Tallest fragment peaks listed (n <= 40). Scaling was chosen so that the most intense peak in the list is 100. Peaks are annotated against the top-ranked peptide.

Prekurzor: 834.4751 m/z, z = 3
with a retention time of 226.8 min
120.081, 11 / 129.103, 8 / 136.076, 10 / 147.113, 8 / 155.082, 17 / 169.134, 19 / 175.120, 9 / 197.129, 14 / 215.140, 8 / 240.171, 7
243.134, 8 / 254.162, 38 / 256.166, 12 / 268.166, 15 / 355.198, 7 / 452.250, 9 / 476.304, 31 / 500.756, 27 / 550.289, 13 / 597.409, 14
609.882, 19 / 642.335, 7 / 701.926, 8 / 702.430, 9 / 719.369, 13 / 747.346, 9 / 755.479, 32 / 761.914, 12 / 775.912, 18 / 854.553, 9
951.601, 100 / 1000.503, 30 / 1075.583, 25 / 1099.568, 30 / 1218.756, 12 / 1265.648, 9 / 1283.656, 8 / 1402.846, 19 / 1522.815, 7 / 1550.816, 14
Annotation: 155.08 = internal PG; 169.13 = internal VP-CO; 175.12 = y1; 197.13 = internal VP; 254.16 = b2; 268.17 = internal PGL; 355.20 = internal SPGL; 452.25 = internal PSPGL; 476.30 = y9++; 500.76 = b9++; 550.29 = b10++; 597.41 = y5; 609.88 = y12++; 642.34 = b12++; 701.93 = y14++; 702.43 = y14++ 13C; 719.37 = b14++; 755.48 = y7; 775.91 = b15++; 854.55 = y8; 951.60 = y9; 1000.50 = b9; 1099.57 = b10; 1218.76 = y12; 1265.65 = b12-H2O; 1283.66 = b12; 1402.85 = y14; 1522.82 = a15; 1550.82 = b15
Assignment: PRPPPGPWDVPSPGLPVSAPILVR [high]
Chemical formula: C118H185N31O29
Theoretical neutral mass: 2500.3954 Da
Bond coverage: 10 of 23
Residues the ladder does not order: P1-R2, P3-D9, P11-S12, P13-G14, S18-A19, P20-V23

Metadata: The biological source of the sample is Homo sapiens. Sample conditions: material: cell line; strain: IGROV1. Protease for the digest: trypsin. The peptide ions were fragmented by HCD.